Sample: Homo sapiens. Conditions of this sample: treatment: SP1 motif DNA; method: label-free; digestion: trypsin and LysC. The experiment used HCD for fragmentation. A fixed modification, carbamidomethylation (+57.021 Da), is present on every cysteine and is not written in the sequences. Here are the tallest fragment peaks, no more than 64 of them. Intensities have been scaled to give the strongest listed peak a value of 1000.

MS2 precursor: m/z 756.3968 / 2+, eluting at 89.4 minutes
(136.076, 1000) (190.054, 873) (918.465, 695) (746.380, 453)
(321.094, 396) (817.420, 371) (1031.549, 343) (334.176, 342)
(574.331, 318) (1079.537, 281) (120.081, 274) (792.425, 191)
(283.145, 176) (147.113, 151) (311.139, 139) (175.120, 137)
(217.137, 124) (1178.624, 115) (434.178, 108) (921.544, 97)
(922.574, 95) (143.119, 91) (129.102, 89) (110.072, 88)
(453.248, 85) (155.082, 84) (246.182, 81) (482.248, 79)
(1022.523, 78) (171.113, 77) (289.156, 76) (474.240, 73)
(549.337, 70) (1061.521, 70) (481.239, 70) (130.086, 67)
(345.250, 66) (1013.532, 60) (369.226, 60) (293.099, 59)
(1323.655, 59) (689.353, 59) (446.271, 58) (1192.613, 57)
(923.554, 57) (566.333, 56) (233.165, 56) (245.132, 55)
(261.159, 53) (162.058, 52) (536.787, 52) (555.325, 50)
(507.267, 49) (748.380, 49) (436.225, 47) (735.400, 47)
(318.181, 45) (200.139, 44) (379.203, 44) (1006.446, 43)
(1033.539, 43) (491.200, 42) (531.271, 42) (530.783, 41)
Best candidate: GLYFLTAGDQGTLR - 99%
Share of listed intensity explained: 54%
Bond coverage: 10 of 13
Protein match: Transducin beta-like protein 3 (TBL3, Q12788)
Species: Homo sapiens
Peak annotations:
175.120	y1 +R
446.271	y4 +GTL
574.331	y5 +Q
689.353	y6 +D
746.380	y7 +G
817.420	y8 +A
918.465	y9 +T
1031.549	y10 +L
1178.624	y11 +F
171.113	b2 +GL
334.176	b3 +Y
481.239	b4 +F
1013.532	y10-H2O
507.267	y10-H2O(2+)
143.119	a2
453.248	a4
233.165	internal-FL-CO
261.159	internal-FL
283.145	internal-YF-CO
311.139	internal-YF
120.081	imm F
136.076	imm Y